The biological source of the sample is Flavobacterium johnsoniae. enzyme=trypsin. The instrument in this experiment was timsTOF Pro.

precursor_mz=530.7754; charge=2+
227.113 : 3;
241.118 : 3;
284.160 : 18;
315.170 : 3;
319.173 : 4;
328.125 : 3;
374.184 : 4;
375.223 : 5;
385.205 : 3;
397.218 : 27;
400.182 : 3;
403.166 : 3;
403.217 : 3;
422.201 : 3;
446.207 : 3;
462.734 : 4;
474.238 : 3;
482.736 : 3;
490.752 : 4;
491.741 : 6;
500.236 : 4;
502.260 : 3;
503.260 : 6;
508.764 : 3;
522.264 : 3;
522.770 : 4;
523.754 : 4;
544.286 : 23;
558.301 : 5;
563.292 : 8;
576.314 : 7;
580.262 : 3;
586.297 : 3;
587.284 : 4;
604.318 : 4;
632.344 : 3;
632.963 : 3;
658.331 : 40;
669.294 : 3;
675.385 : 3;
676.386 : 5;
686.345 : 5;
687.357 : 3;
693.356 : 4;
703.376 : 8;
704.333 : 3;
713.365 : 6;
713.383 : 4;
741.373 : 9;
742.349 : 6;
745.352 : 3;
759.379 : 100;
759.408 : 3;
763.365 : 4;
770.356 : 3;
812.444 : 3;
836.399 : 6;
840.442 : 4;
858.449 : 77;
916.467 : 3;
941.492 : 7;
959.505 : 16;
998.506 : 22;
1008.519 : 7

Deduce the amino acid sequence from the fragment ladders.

Precursor m/z 530.7754, charge 2+, neutral mass 1059.536 Da.

We read the y series from the C-terminus, starting from water plus a proton (19.018):
y2 227.113: +208.095 = a gap (could be A + H, in either order)
y4 397.218: +170.105 = a gap (could be A + V, or G + L/I, in either order)
y5 544.286: +147.068 = F
y6 658.331: +114.045 = N
y7 759.379: +101.048 = T
y8 858.449: +99.070 = V
y9 959.505: +101.056 = T
Intact peptide (MH+) less the final y ion: 101.04 = T

What the steps support is TTVTNF<170.105><208.095>; they leave the rest open.

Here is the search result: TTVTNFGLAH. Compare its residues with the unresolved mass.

GL accounts for the 170.105 gap (calc. 170.106).
AH accounts for the 208.095 gap (calc. 208.096).
The whole peptide comes to 1059.535 Da, against 1059.536 measured.

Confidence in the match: very strong, 99%
Peak annotations:
y2: 227.11
y4: 397.22
y5: 544.29
y6: 658.33
y7: 759.38
y8: 858.45
y9: 959.51
b4: 403.22
y7-18: 741.37
y7-17: 742.35
y8-18: 840.44
y9-18: 941.49
b3-18: 284.16
b4-18: 385.21
b5-17: 500.24
b7-17: 704.33
a4: 375.22
p-17(2+): 522.26
p-17(2+) iso1: 522.77